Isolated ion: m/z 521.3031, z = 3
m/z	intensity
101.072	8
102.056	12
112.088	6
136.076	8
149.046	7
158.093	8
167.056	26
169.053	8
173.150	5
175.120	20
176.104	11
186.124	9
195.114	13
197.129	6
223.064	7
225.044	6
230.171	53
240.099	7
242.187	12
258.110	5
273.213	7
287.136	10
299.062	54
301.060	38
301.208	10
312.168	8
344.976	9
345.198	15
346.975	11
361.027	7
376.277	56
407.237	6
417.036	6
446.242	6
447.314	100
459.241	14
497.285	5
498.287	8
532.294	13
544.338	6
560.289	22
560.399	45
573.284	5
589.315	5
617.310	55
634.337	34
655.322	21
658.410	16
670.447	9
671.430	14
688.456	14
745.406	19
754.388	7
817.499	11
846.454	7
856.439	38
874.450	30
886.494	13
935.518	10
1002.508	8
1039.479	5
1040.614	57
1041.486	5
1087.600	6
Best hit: DNTGK(tmt)EQLAK(tmt) (prob. 99%)
PTMs: a TMT 6/10/11-plex tag on K5 and a TMT 6/10/11-plex tag on K10; Monoisotopic mass: 1560.8877 Da; Explained intensity: 41%; Bond coverage: 5 of 9; Source protein: ABC-type transporter, periplasmic component (H16_A0935, Q0KD40); Protein positions: 347-356; Taxon: Cupriavidus necator
Peak assignments: immonium Q = 101.072 | immonium E = 102.056 | cleaved tag = 230.171 | y1 = 376.277 | y2 = 447.314 | y3 = 560.399 | y8-NH3^2 = 658.410 | y4-H2O = 670.447 | y4-NH3 = 671.430 | y4 = 688.456 | b5 = 745.406 | y5 = 817.499 | a6 = 846.454 | b6-H2O = 856.439 | b6 = 874.450 | b7 = 1002.508

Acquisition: Organism of origin: Cupriavidus necator H16. The sample: strain: H16; material: cells. Peptides were generated by digestion with trypsin. The peptides were measured on Q Exactive. Peaks come from MaxQuant's processed lists, in which most multiply charged fragments are given as 1+.